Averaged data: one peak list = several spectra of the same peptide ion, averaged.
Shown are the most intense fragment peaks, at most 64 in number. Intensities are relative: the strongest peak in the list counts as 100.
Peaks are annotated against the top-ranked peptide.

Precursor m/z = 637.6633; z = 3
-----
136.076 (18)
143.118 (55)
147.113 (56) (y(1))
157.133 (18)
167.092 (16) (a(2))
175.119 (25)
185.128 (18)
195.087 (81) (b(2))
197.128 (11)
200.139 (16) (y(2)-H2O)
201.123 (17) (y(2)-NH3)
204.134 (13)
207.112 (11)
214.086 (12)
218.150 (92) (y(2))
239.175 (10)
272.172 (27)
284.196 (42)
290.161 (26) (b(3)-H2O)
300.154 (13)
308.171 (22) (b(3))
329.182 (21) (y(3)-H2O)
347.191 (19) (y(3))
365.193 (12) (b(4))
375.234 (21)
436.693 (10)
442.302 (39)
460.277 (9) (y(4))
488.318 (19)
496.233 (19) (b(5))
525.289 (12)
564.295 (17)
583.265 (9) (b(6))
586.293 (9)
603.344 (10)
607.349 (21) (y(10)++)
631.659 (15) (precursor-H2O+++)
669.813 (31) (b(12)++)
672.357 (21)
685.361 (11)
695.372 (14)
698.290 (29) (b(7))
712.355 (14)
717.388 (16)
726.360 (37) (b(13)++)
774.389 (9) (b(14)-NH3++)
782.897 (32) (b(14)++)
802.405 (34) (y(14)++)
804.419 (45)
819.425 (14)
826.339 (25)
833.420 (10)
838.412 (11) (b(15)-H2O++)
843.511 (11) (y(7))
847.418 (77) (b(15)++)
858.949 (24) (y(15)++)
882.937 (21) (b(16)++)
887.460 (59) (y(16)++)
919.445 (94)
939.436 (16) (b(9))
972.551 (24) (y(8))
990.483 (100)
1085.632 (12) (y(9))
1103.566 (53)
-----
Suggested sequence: HGLGMSDQIENRIIEAK
Certainty: 0.99
Molecular formula: C80H135N25O27S
Theoretical neutral mass: 1909.9680 Da
Share of listed intensity explained: 52%
Bonds covered: 15 of 16
Source protein: Argininosuccinate synthase (argG, P0A6E4)
Species: Escherichia coli
Residues whose order the peaks leave open: N11-R12

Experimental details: The sample analysed here came from Escherichia coli. Which fragmentation method? HCD.